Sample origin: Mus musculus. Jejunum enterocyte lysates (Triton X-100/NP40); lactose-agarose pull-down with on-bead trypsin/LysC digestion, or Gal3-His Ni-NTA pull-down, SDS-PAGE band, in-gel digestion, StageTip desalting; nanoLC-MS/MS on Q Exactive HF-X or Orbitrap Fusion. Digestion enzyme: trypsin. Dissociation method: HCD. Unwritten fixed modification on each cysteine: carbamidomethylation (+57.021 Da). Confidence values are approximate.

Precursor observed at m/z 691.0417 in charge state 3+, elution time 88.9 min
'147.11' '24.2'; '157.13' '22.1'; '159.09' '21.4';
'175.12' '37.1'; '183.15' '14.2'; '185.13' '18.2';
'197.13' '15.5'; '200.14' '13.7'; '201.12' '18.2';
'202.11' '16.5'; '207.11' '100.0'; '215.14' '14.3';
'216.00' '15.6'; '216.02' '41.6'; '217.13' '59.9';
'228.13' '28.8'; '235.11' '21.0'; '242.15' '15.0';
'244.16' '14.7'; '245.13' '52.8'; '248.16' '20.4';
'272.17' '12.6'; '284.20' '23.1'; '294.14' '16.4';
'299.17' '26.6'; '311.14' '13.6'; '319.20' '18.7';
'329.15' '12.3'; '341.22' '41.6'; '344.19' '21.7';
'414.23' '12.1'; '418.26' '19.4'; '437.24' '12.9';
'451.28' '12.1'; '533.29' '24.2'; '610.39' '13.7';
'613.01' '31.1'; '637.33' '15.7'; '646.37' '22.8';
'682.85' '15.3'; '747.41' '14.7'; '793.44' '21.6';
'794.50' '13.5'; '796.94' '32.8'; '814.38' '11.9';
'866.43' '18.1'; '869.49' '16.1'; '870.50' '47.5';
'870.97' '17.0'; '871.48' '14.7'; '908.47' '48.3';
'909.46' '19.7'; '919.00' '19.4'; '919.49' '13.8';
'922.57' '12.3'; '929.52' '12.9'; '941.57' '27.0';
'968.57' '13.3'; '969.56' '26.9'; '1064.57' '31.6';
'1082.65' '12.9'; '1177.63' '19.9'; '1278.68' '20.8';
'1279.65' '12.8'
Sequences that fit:
1. SFPFVSKTLGVDFIDVATK: near certain, 99%
Modifications: none | Chemical formula: C98H151N21O28 | Calculated mass: 2070.1037 Da | Precursor error: -0.2 ppm | Share of listed intensity explained: 35% | Bond coverage: 13 of 18 | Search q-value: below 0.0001 | Protein's organism: Mus musculus | Stretches of unproven order: S1-F2, P3-F4, S6-T8, L9-G10
Interpreted peaks:
207.11: a2
908.47: y8
796.94: y15++
1064.57: b10
613.01: y17+++
533.29: y5
147.11: y1
646.37: y6
344.19: PFV internal
235.11: b2
1278.68: b12
248.16: y2
1177.63: y11
418.26: y4
919.00: y17++
319.20: y3
201.12: y4-NH3++
747.41: y14++